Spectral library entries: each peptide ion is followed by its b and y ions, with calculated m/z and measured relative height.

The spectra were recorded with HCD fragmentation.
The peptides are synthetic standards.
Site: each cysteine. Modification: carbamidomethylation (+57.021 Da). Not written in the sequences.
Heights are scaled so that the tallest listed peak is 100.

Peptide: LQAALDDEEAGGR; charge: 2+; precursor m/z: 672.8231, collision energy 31
175.119;100.00% <y1>
232.140;1.07% <y2>
242.150;25.98% <b2>
289.162;87.60% <y3>
313.187;10.50% <b3>
360.199;2.42% <y4>
384.224;2.24% <b4>
489.242;0.92% <y5>
497.308;0.15% <b5>
618.284;5.13% <y6>
727.362;0.32% <b7>
733.311;2.22% <y7>
848.338;5.78% <y8>
961.422;1.29% <y9>
1032.459;2.74% <y10>
1103.496;4.40% <y11>

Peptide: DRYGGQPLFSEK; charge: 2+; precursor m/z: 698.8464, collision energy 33
147.113;63.43% <y1>
272.135;7.10% <b2>
276.155;30.10% <y2>
339.154;10.34% <b6(2+)>
363.187;44.46% <y3>
387.680;32.79% <b7(2+)>
444.222;11.38% <b8(2+)>
510.256;33.74% <y4>
517.756;7.87% <b9(2+)>
623.340;5.17% <y5>
641.333;31.64% <y11(2+)>
677.300;100.00% <b6>
720.393;35.13% <y6>
774.353;4.80% <b7>
887.437;60.30% <b8>
962.494;9.35% <y9>
1034.505;30.15% <b9>
1121.537;18.10% <b10>
1125.557;10.97% <y10>
1250.580;31.10% <b11>

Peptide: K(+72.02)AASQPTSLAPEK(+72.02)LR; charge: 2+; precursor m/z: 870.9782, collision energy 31
175.119;21.35% <y1>
272.160;41.97% <b2>
288.203;7.18% <y2>
343.198;68.80% <b3>
422.214;0.95% <b8(2+)>
430.230;23.35% <b4>
488.319;7.55% <y3>
558.288;22.92% <b5>
592.338;2.37% <y10(2+)>
656.367;1.83% <y11(2+)>
714.414;26.34% <y5>
756.389;2.36% <b7>
785.452;37.35% <y6>
898.536;9.04% <y7>
956.505;11.02% <b9>
985.568;16.46% <y8>
1086.615;2.36% <y9>
1183.668;100.00% <y10>
1311.727;9.97% <y11>
1398.759;8.40% <y12>
1469.796;9.85% <y13>
1540.833;4.11% <y14>

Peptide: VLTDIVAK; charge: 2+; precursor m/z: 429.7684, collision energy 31
147.113;6.93% <y1>
213.160;29.30% <b2>
218.150;18.79% <y2>
273.168;0.17% <y5(2+)>
314.207;1.32% <b3>
317.218;14.15% <y3>
323.692;0.34% <y6(2+)>
380.234;1.07% <y7(2+)>
430.302;29.00% <y4>
542.318;2.05% <b5>
545.329;10.94% <y5>
646.377;100.00% <y6>
759.461;26.95% <y7>

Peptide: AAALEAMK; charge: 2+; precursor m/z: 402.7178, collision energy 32
143.081;100.00% <b2>
147.113;65.97% <y1>
214.119;19.63% <b3>
278.153;16.11% <y2>
327.203;5.12% <b4>
331.681;0.63% <y6(2+)>
349.190;18.07% <y3>
456.245;2.13% <b5>
478.233;25.12% <y4>
527.282;3.05% <b6>
591.317;20.59% <y5>
658.323;0.35% <b7>
662.354;28.27% <y6>
733.391;5.84% <y7>

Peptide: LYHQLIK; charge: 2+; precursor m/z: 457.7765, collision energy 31
147.113;100.00% <y1>
260.197;17.40% <y2>
277.155;15.20% <b2>
319.703;44.02% <y5(2+)>
373.281;9.52% <y3>
401.235;30.88% <y6(2+)>
414.214;25.98% <b3>
501.340;6.99% <y4>
542.272;18.40% <b4>
638.398;51.07% <y5>
655.356;21.58% <b5>
768.440;4.35% <b6>
801.462;41.26% <y6>

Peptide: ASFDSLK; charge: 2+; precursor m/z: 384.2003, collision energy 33
147.113;95.17% <y1>
159.076;44.60% <b2>
260.197;46.56% <y2>
305.166;4.70% <y5(2+)>
347.229;87.74% <y3>
462.256;100.00% <y4>
609.324;85.55% <y5>
696.356;74.90% <y6>

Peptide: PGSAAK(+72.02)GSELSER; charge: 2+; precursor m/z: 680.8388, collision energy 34
155.081;17.74% <b2>
175.119;92.19% <y1>
242.114;24.51% <b3>
304.162;9.18% <y2>
313.151;20.83% <b4>
384.188;16.74% <b5>
391.194;6.81% <y3>
489.249;5.74% <y8(2+)>
504.278;19.92% <y4>
584.304;7.81% <b6>
632.312;5.24% <y12(2+)>
633.320;7.06% <y5>
720.352;10.77% <y6>
777.374;100.00% <y7>
977.490;56.88% <y8>
1048.527;53.22% <y9>
1119.564;16.35% <y10>
1206.596;50.24% <y11>
1263.618;29.64% <y12>